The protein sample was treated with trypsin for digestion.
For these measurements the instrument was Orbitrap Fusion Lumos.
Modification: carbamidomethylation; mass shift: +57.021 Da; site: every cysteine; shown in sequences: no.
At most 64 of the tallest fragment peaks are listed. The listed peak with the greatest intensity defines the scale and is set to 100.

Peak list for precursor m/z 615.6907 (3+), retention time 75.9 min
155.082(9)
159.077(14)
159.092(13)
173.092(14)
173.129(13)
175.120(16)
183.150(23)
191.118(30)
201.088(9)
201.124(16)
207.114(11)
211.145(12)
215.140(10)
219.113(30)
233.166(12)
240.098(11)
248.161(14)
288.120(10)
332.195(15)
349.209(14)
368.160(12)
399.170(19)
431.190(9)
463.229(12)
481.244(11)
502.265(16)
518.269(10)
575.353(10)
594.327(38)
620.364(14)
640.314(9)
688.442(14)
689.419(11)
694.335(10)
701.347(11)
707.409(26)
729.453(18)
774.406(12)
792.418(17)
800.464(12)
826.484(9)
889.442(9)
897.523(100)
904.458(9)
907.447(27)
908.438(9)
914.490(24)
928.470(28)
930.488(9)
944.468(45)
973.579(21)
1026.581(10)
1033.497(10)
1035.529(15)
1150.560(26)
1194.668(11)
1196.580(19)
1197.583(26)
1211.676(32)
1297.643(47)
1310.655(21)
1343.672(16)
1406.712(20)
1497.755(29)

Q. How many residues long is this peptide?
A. 16 residues.

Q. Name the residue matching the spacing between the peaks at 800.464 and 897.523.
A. The observed gap, 97.059, agrees with the residue mass of proline (P), 97.053.

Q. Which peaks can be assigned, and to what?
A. 175.120 = y1+, 502.265 = y4+, 800.464 = y7+, 897.523 = y8+, 368.160 = b3+, 481.244 = b4+, 594.327 = b5+, 707.409 = b6+, 463.229 = b4-H2O+

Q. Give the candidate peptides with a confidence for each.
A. (ac)-SHTILLIQPGIKPETR (confidence 99%)
Probable co-eluting peptide: EAFSLFDKDGDGTITTK/3 at m/z 615.64, with 201.088 = b2+, 248.161 = y2+, 349.209 = y3+, 620.364 = y6+, 792.418 = y8+, 907.447 = y9+, 1150.560 = y11+, 1497.755 = y14+